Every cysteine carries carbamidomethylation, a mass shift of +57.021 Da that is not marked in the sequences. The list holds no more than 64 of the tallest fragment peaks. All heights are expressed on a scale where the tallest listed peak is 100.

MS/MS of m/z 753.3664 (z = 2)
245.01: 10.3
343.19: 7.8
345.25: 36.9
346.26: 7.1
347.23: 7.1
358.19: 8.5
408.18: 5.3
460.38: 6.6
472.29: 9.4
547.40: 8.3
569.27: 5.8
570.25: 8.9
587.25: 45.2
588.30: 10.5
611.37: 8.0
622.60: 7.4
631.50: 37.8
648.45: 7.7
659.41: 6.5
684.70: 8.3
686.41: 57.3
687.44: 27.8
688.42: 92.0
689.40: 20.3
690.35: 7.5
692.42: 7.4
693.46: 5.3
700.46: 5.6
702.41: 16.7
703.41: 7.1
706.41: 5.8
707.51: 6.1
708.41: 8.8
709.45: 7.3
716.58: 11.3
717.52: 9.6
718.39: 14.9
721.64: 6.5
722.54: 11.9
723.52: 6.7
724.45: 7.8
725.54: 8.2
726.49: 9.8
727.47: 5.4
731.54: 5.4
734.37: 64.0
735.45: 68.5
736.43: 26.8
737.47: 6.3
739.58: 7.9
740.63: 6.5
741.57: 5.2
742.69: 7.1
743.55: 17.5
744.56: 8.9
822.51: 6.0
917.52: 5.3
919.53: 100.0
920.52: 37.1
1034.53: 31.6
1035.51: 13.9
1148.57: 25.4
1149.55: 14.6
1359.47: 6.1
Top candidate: DELNDPSSTSLTVK (very high, 99%)
Modified residues: none; Chemical formula: C62H104N16O27; Theoretical neutral mass: 1504.7257 Da; Precursor error: -4.9 ppm; Observed mass: 1504.718 Da; Order taken from the database: D1-E2, S10-L11, T12-K14
Fragment assignments:
y3 347.23
y5 547.40
y6 648.45
y7 735.45
y8 822.51
y9 919.53
y10 1034.53
y11 1148.57
y12(2+) 631.50
b2 245.01
b3 358.19
b4 472.29
b5 587.25
y7-NH3 718.39
b5-H2O 569.27
b5-NH3 570.25
b5 M+1 588.30
y7 M+1 736.43
y9 M+1 920.52
y10 M+1 1035.51
y11 M+1 1149.55

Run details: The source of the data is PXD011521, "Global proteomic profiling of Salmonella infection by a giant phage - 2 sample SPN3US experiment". Digest: trypsin. Instrument of acquisition: LTQ Orbitrap Velos. Expect fragment mass errors of up to 0.5 m/z.